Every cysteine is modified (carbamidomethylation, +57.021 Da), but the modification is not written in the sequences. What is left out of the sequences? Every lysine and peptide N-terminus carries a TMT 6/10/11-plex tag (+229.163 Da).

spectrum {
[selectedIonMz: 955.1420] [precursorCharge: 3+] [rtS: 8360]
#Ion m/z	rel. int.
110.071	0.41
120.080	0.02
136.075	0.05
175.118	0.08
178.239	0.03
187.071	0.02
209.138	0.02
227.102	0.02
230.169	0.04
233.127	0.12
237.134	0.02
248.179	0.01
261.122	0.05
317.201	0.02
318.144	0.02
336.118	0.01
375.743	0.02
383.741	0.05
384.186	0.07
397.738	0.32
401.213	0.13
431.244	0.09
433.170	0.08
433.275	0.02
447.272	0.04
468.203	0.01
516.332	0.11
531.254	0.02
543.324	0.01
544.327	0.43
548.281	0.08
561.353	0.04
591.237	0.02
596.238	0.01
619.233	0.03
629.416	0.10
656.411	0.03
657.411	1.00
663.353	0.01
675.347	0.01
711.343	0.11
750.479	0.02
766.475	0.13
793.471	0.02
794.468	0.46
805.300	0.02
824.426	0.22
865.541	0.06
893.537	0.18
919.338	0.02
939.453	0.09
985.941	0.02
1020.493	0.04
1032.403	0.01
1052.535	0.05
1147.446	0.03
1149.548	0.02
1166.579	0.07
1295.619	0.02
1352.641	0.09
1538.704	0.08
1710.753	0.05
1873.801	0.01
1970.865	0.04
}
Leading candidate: SNLLHVPYGDGEGENLDIYFPER
Estimated confidence: 99%
Monoisotopic mass: 2862.4027 Da
Precursor error: +0.5 ppm
Source protein: BD-FAE-like domain-containing protein (AFMID, A0ABI7ZWC9)
Residues: 60-82
Protein's organism: Felis catus
Observed mass: 2862.404 Da
Residues whose order the peaks leave open: G9-D10, G11-E12, P21-E22
Annotated peaks:
y1: 175.12
y3: 401.21
y4: 548.28
y5: 711.34
y6: 824.43
y7: 939.45
y8: 1052.54
y9: 1166.58
y10: 1295.62
y11: 1352.64
y13: 1538.70
y15: 1710.75
y16: 1873.80
y17: 1970.87
y17++: 985.94
b1: 317.20
b2: 431.24
b3: 544.33
b4: 657.41
b5: 794.47
b5++: 397.74
b6: 893.54
b6++: 447.27
b10++: 663.35
b17++: 1020.49
y3-NH3: 384.19
y4-NH3: 531.25
y9-NH3: 1149.55
a3: 516.33
a4: 629.42
a5: 766.48
a6: 865.54
internal GE: 187.07
internal HV-CO: 209.14
internal PE: 227.10
internal PY-CO: 233.13
internal HV: 237.13
internal PY: 261.12
internal PYG: 318.14
internal YGD: 336.12
internal PYGD: 433.17
internal PYGDGE: 619.23
imm(H): 110.07
imm(F): 120.08
imm(Y): 136.08
intact tag: 230.17

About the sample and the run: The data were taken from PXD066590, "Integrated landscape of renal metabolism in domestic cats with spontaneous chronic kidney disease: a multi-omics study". This sample is of Felis catus origin. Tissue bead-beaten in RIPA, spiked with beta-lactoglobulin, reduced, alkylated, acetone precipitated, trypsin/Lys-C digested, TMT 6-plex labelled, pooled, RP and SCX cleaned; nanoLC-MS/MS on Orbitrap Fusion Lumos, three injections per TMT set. Digestion: trypsin. Spectrometer: Orbitrap Fusion Lumos.